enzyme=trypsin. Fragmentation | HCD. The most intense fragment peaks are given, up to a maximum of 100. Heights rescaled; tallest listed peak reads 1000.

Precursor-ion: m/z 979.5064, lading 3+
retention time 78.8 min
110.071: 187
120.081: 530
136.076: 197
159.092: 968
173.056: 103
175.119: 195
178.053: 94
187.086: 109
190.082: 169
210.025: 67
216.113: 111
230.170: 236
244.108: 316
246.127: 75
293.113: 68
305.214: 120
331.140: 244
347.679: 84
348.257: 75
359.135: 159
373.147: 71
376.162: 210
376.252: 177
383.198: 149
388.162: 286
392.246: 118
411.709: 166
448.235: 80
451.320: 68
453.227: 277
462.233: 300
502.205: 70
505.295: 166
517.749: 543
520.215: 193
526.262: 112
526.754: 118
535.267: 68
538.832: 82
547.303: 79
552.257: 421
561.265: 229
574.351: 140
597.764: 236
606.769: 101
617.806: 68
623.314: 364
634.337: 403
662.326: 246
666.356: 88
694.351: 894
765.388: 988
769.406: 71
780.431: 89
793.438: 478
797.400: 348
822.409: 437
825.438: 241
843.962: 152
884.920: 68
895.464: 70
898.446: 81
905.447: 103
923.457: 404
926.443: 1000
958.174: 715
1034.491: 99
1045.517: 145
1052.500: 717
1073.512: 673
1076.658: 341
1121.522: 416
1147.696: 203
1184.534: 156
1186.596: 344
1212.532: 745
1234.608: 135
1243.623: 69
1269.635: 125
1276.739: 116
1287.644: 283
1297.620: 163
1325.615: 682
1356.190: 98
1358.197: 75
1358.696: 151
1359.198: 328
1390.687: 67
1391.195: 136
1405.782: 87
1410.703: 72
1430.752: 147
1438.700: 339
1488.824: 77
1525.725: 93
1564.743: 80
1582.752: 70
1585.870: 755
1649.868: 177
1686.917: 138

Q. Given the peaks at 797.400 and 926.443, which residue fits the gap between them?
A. gap=129.043; residue=glutamate (E); residue mass=129.043

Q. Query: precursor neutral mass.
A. 2935.497 Da, which is the difference m/z − 1.00728 multiplied by 3.

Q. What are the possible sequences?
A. (tmtpro)-AEEYEFLTPM(ox)EEAPK(tmtpro)GMLAR
Posterior probability: 99%

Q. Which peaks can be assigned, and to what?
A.
120.081 → imm. F
136.076 → imm. Y
175.119 → y1
305.214 → cleaved tag
348.257 → a1
376.252 → b1
505.295 → b2
538.832 → y7^2
547.303 → y5
574.351 → y8^2
634.337 → b3
769.406 → a4
793.438 → y12-64^2
797.400 → b4
825.438 → y12^2
898.446 → a5
926.443 → b5
958.174 → prec-64^3
1045.517 → a6
1073.512 → b6
1076.658 → y7
1147.696 → y8
1186.596 → b7
1269.635 → b8-18
1276.739 → y9
1287.644 → b8
1405.782 → y10
1488.824 → y11-64
1585.870 → y12-64
1649.868 → y12
1686.917 → y13-64

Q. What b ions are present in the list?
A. b1, b2, b3, b4, b5, b6, b7 and b8.